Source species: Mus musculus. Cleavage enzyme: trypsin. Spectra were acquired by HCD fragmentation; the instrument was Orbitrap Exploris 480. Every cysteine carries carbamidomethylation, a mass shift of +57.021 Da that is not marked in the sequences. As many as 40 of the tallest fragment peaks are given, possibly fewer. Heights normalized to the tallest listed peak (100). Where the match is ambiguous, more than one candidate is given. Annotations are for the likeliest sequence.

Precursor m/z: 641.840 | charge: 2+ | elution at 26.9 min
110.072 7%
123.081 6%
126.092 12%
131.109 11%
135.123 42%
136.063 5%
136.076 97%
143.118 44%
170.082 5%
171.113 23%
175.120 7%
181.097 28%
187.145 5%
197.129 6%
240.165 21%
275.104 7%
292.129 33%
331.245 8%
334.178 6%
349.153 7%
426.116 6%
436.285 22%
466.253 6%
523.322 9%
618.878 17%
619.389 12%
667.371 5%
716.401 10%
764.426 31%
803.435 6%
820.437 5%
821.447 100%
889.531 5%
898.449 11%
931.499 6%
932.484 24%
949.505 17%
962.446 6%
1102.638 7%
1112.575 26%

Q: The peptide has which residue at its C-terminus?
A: That is serine (S).

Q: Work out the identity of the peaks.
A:
- 240.165: y2 +K(+6.02)S
- 436.285: y4 +PV
- 523.322: y5 +S
- 667.371: y7 +GS
- 764.426: y8 +P
- 821.447: y9 +G
- 949.505: y10 +Q
- 1112.575: y11 +Y
- 171.113: b2 +AV
- 334.178: b3 +Y
- 803.435: y9-18
- 931.499: y10-18
- 932.484: y10-17
- 466.253: y10-18(2+)
- 143.118: a2
- 197.129: internal PV
- 292.129: internal YQ
- 331.245: internal PVK(+6.02)
- 349.153: internal YQG
- 136.076: immonium Y

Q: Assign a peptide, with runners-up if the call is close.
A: AVYQGPGSSPVK(+6.02)S
Reliability: 99%

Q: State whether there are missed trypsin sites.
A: No missed cleavages.

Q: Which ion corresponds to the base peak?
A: The annotation at m/z 821.447 is y9, which stands for the last 9 residues (GPGSSPVKS), charge 1+.